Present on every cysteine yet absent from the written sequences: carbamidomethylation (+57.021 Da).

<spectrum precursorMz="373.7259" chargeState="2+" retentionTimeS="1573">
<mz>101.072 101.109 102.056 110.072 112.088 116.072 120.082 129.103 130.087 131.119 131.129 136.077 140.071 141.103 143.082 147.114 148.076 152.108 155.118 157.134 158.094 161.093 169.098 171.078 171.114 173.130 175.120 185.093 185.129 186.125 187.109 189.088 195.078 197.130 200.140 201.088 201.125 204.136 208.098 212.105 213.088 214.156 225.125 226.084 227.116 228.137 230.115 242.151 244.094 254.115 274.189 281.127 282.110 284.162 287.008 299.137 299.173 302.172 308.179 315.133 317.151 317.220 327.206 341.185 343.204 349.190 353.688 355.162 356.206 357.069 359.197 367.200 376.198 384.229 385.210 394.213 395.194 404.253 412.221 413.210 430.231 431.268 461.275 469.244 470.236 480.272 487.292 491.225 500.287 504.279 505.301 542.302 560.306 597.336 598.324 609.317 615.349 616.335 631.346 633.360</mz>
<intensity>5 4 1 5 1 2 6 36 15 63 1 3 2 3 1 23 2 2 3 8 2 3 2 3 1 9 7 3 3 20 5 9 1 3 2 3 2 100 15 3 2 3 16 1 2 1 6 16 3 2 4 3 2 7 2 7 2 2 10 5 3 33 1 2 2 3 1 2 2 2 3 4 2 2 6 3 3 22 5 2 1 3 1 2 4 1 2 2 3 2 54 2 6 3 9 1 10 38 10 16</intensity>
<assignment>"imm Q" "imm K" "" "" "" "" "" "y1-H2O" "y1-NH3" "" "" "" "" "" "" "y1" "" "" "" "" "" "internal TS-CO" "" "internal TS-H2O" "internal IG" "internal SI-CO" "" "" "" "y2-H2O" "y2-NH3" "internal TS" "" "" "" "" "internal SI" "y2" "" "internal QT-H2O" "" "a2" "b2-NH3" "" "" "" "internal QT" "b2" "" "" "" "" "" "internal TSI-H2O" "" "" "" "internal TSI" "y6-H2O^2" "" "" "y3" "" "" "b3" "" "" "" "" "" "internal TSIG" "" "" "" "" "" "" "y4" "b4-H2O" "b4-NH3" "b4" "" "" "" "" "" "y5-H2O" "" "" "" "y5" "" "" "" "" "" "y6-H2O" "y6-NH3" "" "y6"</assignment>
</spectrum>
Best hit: LQTSIGK, confident, 99%
Monoisotopic mass: 745.4334 Da; Precursor error: +5.1 ppm; Share of listed intensity explained: 65%; Protein match: ATP synthase subunit 5, mitochondrial (ATP5, Q5A7P7); Location: 147-153; Observed mass: 745.437 Da

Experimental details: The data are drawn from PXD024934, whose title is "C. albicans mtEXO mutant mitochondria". The sample derives from Candida albicans. Conditions of this sample: material: isolated mitochondria; extract: FASP trypsin digest. Digestion enzyme: trypsin. The instrument in this experiment was LTQ Orbitrap Elite; ions were fragmented by HCD.